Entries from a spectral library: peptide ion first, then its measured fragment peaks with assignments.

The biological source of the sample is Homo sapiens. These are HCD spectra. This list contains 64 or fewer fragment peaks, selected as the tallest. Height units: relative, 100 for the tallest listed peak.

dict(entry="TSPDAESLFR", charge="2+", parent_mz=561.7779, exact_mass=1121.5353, moz=[110.072, 113.594, 116.071, 120.081, 129.102, 136.076, 143.081, 143.341, 148.144, 160.922, 161.092, 167.081, 175.119, 184.071, 185.092, 189.087, 202.082, 213.087, 214.087, 230.077, 265.125, 270.108, 284.125, 294.107, 312.120, 322.187, 329.145, 367.161, 372.166, 413.165, 423.222, 435.273, 458.729, 467.735, 494.259, 522.302, 530.755, 537.268, 595.281, 599.811, 612.542, 651.345, 718.805, 722.383, 724.357, 794.383, 831.535, 837.410, 848.394, 893.457, 934.462], y=[3, 1, 5, 4, 3, 2, 9, 2, 2, 2, 31, 4, 16, 5, 27, 17, 4, 48, 3, 22, 2, 4, 17, 3, 3, 10, 14, 5, 3, 6, 4, 9, 9, 68, 3, 60, 10, 5, 2, 3, 3, 28, 3, 100, 3, 15, 3, 73, 3, 5, 42], label=["", "", "", "F immonium", "", "", "", "", "", "", "a2+", "SP-H2O internal", "y1+", "", "SP internal", "b2+", "", "PD internal", "", "", "", "", "PDA internal", "", "", "y2+", "", "", "", "PDAE internal", "", "y3+", "y8-H2O++", "y8++", "", "y4+", "", "", "", "", "", "y5+", "", "y6+", "", "", "", "y7+", "", "", "y8+"])
Probability: 0.90

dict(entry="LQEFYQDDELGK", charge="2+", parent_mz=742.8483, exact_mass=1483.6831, moz=[145.061, 147.112, 197.128, 204.134, 208.097, 225.123, 227.065, 241.081, 242.149, 244.092, 258.108, 259.091, 260.087, 260.196, 275.080, 277.118, 292.128, 297.155, 301.114, 316.113, 317.218, 354.165, 355.164, 371.191, 387.150, 388.157, 389.239, 446.264, 483.208, 518.266, 524.329, 538.255, 561.288, 572.341, 653.269, 676.314, 677.307, 677.799, 725.327, 766.364, 786.361, 787.345, 804.372, 842.423, 855.456, 858.436, 880.429, 926.392, 936.971, 964.475, 967.436, 972.489, 981.473, 984.491, 988.479, 1050.538, 1080.550, 1086.420, 1097.601, 1114.502, 1225.536, 1242.514, 1243.542, 1354.582], y=[6, 11, 7, 19, 7, 30, 7, 9, 64, 20, 11, 15, 13, 19, 6, 5, 5, 6, 19, 9, 11, 19, 6, 29, 7, 9, 5, 11, 26, 6, 9, 5, 16, 6, 9, 25, 23, 13, 7, 7, 6, 14, 27, 7, 11, 6, 15, 12, 7, 5, 57, 14, 9, 6, 6, 8, 5, 32, 7, 47, 15, 21, 100, 11], label=["", "y1+", "", "y2+", "", "b2-NH3+", "", "", "b2+", "QD internal", "QE internal", "", "", "", "", "EF internal", "YQ internal", "", "", "", "y3+", "b3-NH3+", "", "b3+", "", "", "", "y4+", "", "", "", "", "y5+", "", "", "y6+", "", "y11-NH3++", "", "", "y7-H2O+", "y7-NH3+", "y7+", "", "", "", "", "", "", "", "y8+", "", "", "", "", "", "", "", "", "y9+", "y10-H2O+", "", "y10+", "y11-NH3+"])
Probability: 0.99

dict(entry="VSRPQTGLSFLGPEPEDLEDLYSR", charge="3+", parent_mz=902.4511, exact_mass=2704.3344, moz=[102.055, 120.081, 127.087, 129.103, 136.076, 147.113, 155.082, 159.092, 175.119, 199.108, 199.181, 219.149, 227.103, 227.176, 247.144, 256.130, 262.151, 284.124, 342.130, 343.209, 360.228, 425.215, 453.208, 454.751, 463.757, 528.287, 537.292, 538.299, 593.833, 618.791, 622.345, 653.326, 722.833, 726.390, 731.839, 760.349, 760.851, 782.369, 839.475, 895.453, 908.497, 915.420, 916.425, 926.508, 1010.479, 1015.491, 1026.008, 1045.580, 1073.575, 1139.524, 1158.666, 1186.660, 1215.688, 1236.576, 1243.682, 1329.590, 1330.598, 1347.608, 1365.620, 1378.703, 1443.673, 1462.671, 1469.778, 1519.693], y=[5, 45, 12, 8, 9, 8, 19, 6, 9, 21, 7, 9, 34, 6, 25, 7, 7, 21, 10, 7, 16, 9, 5, 9, 5, 9, 6, 18, 5, 62, 5, 12, 5, 6, 13, 9, 9, 16, 11, 19, 10, 7, 9, 17, 22, 6, 9, 11, 35, 10, 22, 46, 5, 100, 51, 7, 18, 6, 6, 7, 6, 24, 16, 27], label=["E immonium", "F immonium", "GP-CO internal", "", "Y immonium", "", "GP internal", "", "y1+", "PE-CO internal", "", "", "PE internal", "", "", "", "y2+", "GPE internal", "PED internal", "b3+", "", "y3+", "", "b9-H2O++", "b9++", "b10-H2O++", "b10++", "y4+", "b11++", "y10++", "b12++", "y5+", "y12-H2O++", "b7+", "y12++", "y13++", "y13++ isotope", "y6+", "b8+", "y7+", "b9-H2O+", "", "", "b9+", "y8+", "", "", "a10+", "b10+", "y9+", "a11+", "b11+", "a12+", "y10+", "b12+", "", "", "y11-H2O+", "y11+", "", "", "y12+", "b14+", "y13+"])
Probability: 0.99